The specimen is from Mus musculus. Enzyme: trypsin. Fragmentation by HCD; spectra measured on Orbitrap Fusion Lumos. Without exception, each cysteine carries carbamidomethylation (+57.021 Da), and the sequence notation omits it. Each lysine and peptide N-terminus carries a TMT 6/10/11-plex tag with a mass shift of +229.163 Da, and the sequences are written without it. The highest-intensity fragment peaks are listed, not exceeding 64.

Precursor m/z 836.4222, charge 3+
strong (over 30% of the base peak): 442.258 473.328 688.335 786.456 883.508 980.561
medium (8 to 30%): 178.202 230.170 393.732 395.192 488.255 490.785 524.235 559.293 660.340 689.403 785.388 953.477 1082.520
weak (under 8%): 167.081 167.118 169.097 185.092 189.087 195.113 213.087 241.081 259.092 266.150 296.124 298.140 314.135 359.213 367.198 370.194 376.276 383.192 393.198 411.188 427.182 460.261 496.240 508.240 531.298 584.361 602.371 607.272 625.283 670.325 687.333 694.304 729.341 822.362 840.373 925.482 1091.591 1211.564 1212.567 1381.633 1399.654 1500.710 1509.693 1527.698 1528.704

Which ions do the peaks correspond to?
y1 376.276, y2 473.328, y3 602.371, y4 689.403, y5 786.456, y5^2 393.732, y6 883.508, y6^2 442.258, y7 980.561, y7^2 490.785, b1 359.213, b2 488.255, b3 559.293, b4 688.335, b5 785.388, b7 953.477, b8 1082.520, b9 1211.564, b11 1399.654, b12 1527.698, y3-H2O 584.361, y8-NH3 1091.591, b4-H2O 670.325, b11-H2O 1381.633, b12-H2O 1509.693, a2 460.261, a3 531.298, a4 660.340, a7 925.482, internal-PS-H2O 167.081, internal-PP-CO 167.118, internal-PA 169.097, internal-PS 185.092, internal-TS 189.087, internal-PP 195.113, internal-EE-H2O 241.081, internal-EE 259.092, internal-PPA 266.150, internal-PSE-H2O 296.124, internal-AEP 298.140, internal-PSE 314.135, internal-AEPP 395.192, internal-PPSE 411.188, internal-EAEP 427.182, internal-PPPSE 508.240, internal-PPAEE 524.235, internal-PPAEET 625.283, intact tag 230.170, b9 13C 1212.567, b12 13C 1528.704

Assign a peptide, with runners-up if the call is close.
- EEAEPPAEETSQPPPSEPK, probability 99%

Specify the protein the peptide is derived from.
Hypoxia up-regulated protein 1 (Hyou1, Q9JKR6), residues 624 to 642.

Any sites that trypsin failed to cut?
None were missed.

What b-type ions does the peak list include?
b1, b2, b3, b4, b5, b7, b8, b9, b11 and b12.

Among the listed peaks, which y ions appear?
y1, y2, y3, y4, y5, y6 and y7.